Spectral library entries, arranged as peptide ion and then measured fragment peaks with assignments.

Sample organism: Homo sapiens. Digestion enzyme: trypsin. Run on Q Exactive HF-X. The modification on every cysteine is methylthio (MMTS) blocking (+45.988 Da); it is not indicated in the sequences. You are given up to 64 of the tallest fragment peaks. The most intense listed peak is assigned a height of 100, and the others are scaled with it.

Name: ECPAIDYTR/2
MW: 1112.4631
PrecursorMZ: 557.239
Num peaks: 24
108.7610 13
139.7750 12
141.1030 32 internal PA-CO
169.0980 63 internal PA
175.1200 16 y1
202.5610 14
203.0490 16
207.1130 17
219.4050 14
226.4030 77
226.4320 91
248.7240 15
251.0510 32 a2
270.0800 16
282.1810 18 internal PAI
302.7970 32
358.0870 29 b3-H2O
418.2180 64 y7^2
439.2290 37 y3
554.2580 65 y4
667.3350 100 y5
738.3780 63 y6
769.8790 16
835.4390 77 y7
Assignment confidence: 99%

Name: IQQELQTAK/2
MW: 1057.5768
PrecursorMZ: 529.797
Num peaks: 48
101.0720 36 Q immonium
110.0720 17
112.3100 12
115.0870 13
129.0660 16
129.1020 38 y1-H2O
130.0860 19 y1-NH3
131.1180 78
139.0120 13
145.0970 62 internal TA-CO
147.1130 45 y1
158.0920 22
173.0920 30 internal TA
175.1190 48
206.8040 11
208.0980 23
218.1510 25 y2
225.1230 49 b2-NH3
227.6420 100
240.0970 36 internal QE-H2O
242.1500 88 b2
258.1090 13 internal QE
270.6760 12
288.2030 33
319.1970 59 y3
369.1380 22
371.1940 17 internal QEL
429.2490 14 y4-H2O
430.2320 29 y4-NH3
447.2570 29 y4
450.2320 14
455.7440 16
464.2520 57 y8-H2O^2
494.1240 17
549.2910 13
550.3020 23
560.2530 16
560.3380 61 y5
648.1080 15
683.3460 23
689.3810 52 y6
798.3640 26
799.4340 19 y7-H2O
800.4140 72 y7-NH3
817.4400 94 y7
884.3990 24
885.4000 65
928.4690 43 y8-NH3
Assignment confidence: 99%

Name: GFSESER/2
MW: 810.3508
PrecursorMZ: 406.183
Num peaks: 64
102.0550 8 E immonium
103.0550 2
110.0710 1
112.0880 3 R-NH3 immonium
113.0710 1
115.0870 2
116.0710 4
120.0810 100 F immonium
122.0100 1
126.0550 3
129.1020 11
130.0500 1
130.0870 7
136.0750 1
138.0910 4
147.1130 10
154.0500 2
155.0810 2
155.1180 2
156.1020 2
158.0920 8 y1-NH3
161.0380 2
171.0770 4
173.0920 4
175.1190 24 y1
177.1020 55 a2
181.0610 2
183.1130 20
189.0870 10 internal SE-CO
199.0710 5 internal SE-H2O
201.0870 5
201.1230 7
205.0970 4 b2
207.1120 2
209.0410 2
211.1070 2
217.0820 14 internal SE
226.0360 2
226.0640 6
226.1180 2
261.0740 1
269.1240 3
270.1080 2
274.1190 1 b3-H2O
286.1030 2 internal SES-H2O
287.1350 2 y2-NH3
288.1190 2
296.1100 6
304.1160 2 internal SES
304.1620 3 y2
326.1460 1
338.1470 2
356.1570 2
374.1650 4 y3-NH3
383.1420 7
391.1930 16 y3
494.1730 3
502.2240 3 y4-H2O
512.1860 2
520.2350 5 y4
583.2250 2
589.2610 1 y5-H2O
607.2680 19 y5
617.2520 3
Assignment confidence: 99%